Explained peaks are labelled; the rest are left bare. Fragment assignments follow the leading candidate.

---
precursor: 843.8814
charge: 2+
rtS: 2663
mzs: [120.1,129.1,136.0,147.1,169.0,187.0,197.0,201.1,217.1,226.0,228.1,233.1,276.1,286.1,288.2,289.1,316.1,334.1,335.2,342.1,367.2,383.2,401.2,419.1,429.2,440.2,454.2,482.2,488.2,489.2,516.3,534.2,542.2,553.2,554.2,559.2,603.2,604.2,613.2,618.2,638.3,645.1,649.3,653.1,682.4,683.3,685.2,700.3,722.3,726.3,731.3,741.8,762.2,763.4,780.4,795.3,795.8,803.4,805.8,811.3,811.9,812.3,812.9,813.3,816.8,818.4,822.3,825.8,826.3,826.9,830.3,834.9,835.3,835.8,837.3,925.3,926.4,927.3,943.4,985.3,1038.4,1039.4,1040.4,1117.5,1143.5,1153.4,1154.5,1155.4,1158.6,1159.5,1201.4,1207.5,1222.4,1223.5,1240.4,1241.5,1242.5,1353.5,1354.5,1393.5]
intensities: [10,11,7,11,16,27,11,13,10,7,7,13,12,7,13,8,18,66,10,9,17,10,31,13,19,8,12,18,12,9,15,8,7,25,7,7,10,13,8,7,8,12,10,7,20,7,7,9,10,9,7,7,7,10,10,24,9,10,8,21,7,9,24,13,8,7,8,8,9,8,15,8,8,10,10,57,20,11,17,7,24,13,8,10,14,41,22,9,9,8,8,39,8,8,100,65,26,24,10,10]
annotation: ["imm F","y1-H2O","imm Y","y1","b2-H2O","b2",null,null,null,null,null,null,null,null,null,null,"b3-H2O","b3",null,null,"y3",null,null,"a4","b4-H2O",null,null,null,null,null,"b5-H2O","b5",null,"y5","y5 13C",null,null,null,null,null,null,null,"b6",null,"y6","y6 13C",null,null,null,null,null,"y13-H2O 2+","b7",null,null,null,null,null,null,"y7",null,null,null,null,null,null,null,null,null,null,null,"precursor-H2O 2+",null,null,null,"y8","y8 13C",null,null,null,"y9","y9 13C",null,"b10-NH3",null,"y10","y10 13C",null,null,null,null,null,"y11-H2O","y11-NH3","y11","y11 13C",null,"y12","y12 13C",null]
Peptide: EGFISDINEEGEGYK
Match confidence: confident
PTMs: none
Molecular formula: C73H107N17O29
Calculated monoisotopic mass: 1685.7421 Da
Error: +3.7 ppm
Cleavages seen: 11 of 14
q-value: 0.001
Neutral mass: 1685.748 Da
Residues the ladder does not order: E1-G2, G11-E12, G13-Y14

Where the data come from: 100–120 l seawater filtered on 3 µm and 0.2 µm filters; SDS/HEPES extraction, magnetic bead (SP3) cleanup, trypsin digestion; C18 nanoLC, 100-min gradient, Orbitrap Fusion DDA with ion-trap MS/MS; label-free spectral counting. Sample details: organism: marine plankton community; material: filtered near-surface seawater particles. Proteolytic enzyme: trypsin. Measurements were performed with Orbitrap Fusion as the instrument. Expect fragment mass errors of up to 0.5 m/z.